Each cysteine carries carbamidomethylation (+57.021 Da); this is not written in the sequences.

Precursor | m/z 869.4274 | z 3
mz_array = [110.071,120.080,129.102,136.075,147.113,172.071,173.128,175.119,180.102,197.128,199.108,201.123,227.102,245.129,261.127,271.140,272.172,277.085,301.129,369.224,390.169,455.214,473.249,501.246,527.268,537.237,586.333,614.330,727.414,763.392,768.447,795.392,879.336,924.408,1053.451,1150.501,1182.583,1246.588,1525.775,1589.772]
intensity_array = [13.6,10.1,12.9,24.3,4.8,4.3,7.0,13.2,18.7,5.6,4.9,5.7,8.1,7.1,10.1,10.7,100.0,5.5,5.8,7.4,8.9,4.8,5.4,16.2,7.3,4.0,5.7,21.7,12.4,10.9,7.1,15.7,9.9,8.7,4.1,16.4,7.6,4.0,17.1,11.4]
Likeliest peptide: SLYHIIKPEIDFPEGTSEYDPR
Conf.: 90%
Modified residues: none
Monoisotopic mass: 2605.2700 Da
Explained intensity: 62%
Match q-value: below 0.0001
Order not shown by the fragments: S1-L2, Y3-H4, K7-F12, G15-D20
Peaks accounted for: 110.071 = imm(H) | 120.080 = imm(F) | 136.075 = imm(Y) | 173.128 = a2 | 175.119 = y1 | 199.108 = PE-CO internal | 201.123 = b2 | 227.102 = PE internal | 245.129 = FP internal | 272.172 = y2 | 301.129 = YH internal | 455.214 = PEID internal | 473.249 = a4 | 501.246 = b4 | 586.333 = a5 | 614.330 = b5 | 727.414 = b6 | 924.408 = y8 | 1053.451 = y9 | 1150.501 = y10
Looks chimeric with: LM(ox)EFLGNVVPFVSEM(ox)DKIHNTR [z=3] - 261.127 = b2 | 390.169 = b3 | 527.268 = y4 | 537.237 = b4 | 768.447 = y6 | 1246.588 = y10 | 1589.772 = y13

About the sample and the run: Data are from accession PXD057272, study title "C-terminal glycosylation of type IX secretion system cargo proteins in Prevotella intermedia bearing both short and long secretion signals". Species: Prevotella intermedia ATCC 25611 = DSM 20706. Sample details: strain: ATCC 25611; medium: brain-heart infusion and tryptic soy broth with hemin, vitamin K and cysteine; time: 24 h growth. Protease: trypsin. Spectrometer: Orbitrap Fusion Lumos.